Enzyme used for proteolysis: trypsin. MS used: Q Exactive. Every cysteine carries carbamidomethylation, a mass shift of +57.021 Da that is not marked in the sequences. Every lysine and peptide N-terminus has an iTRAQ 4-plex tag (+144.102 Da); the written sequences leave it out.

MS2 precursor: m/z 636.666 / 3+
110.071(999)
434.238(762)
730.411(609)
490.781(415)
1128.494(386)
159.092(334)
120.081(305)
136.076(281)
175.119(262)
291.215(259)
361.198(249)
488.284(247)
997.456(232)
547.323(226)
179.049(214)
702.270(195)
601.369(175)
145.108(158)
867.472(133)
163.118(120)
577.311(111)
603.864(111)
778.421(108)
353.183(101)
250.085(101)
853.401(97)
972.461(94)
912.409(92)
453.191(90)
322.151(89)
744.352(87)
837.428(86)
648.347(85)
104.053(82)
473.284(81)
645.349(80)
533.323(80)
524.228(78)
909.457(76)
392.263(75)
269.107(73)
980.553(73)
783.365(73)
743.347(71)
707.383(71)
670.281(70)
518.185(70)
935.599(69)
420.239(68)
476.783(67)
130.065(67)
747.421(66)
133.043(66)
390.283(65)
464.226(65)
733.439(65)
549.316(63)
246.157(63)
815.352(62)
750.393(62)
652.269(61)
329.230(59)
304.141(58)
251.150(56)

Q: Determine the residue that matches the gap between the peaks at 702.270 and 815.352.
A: Here the gap is 113.082, a match for leucine or isoleucine (L/I) with its residue mass of 113.084.

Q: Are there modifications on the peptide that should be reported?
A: No, none.

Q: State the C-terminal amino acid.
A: Cysteine, written C.

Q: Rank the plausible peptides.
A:
#1 TLELEHLILPSHMAC	0.99

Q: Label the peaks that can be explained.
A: 179.049 is y1; 250.085 is y2; 518.185 is y4; 702.270 is y6; 815.352 is y7; 246.157 is b1; 488.284 is b3; 601.369 is b4; 730.411 is b5; 867.472 is b6; 434.238 is b6(2+); 980.553 is b7; 490.781 is b7(2+); 547.323 is b8(2+); 603.864 is b9(2+); 251.150 is HL internal; 269.107 is HM internal; 304.141 is PSH-H2O internal; 322.151 is PSH internal; 453.191 is PSHM internal; 524.228 is PSHMA internal; 104.053 is Imm-M; 110.071 is Imm-H; 133.043 is Imm-C(cam); 145.108 is intact tag

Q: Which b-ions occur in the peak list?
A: b1, b3, b4, b5, b6, b7, b8 and b9.

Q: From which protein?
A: Leucine rich repeat containing 37 (Lrrc37, A2A9H6), residues 2897 to 2911.

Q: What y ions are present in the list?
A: y1, y2, y4, y6 and y7.